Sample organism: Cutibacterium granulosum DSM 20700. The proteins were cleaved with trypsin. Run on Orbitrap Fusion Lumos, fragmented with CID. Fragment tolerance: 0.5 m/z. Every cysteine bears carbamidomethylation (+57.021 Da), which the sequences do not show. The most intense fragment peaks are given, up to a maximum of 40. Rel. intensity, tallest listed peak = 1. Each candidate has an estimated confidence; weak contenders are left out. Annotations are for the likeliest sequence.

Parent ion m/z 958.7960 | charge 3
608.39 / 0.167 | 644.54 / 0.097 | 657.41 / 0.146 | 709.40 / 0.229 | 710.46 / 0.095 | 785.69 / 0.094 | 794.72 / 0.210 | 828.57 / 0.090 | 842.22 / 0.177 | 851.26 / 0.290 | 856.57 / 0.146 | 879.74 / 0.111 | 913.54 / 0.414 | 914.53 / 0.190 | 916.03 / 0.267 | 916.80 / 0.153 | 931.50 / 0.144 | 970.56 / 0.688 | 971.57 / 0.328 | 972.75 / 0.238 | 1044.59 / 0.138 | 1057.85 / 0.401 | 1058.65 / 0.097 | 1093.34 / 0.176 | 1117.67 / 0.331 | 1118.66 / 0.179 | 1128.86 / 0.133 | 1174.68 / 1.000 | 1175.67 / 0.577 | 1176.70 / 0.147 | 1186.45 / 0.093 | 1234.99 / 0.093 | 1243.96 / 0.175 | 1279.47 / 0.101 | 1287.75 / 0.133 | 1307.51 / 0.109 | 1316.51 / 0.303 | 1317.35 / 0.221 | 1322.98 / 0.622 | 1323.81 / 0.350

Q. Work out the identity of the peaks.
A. y6 = 608.39, y7 = 709.40, y8 = 856.57, y9 = 913.54, y10 = 970.56, y11 = 1117.67, y12 = 1174.68, y18 2+ = 916.03, y21 2+ = 1057.85, y22 2+ = 1093.34, y23 2+ = 1128.86, y24 2+ = 1186.45, y25 2+ = 1243.96, y26 2+ = 1279.47, y27 2+ = 1322.98, b10 = 931.50, b11 = 1044.59, b17 2+ = 851.26, b18 2+ = 879.74, b27 2+ = 1316.51, b17-H2O 2+ = 842.22, b13 2+ or y13 2+ = 644.54, y16 2+ or b16 2+ = 794.72, y13 or b13 = 1287.75, y7 M+1 = 710.46, y9 M+1 = 914.53, y10 M+1 = 971.57, y11 M+1 = 1118.66, y12 M+1 = 1175.67

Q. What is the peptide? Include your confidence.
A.
1) VMSADDAAGLIKDGDQIGFGGFTGSGYPK (99%)

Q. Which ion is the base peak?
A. Ion y12 is the peak at m/z 1174.68: the last 12 residues (GFGGFTGSGYPK), charge 1+.

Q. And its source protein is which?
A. Acetyl-CoA hydrolase (L860_06380, A0A9X5R3K9), residues 14 to 42 (not unique: other genes encoding it, 1).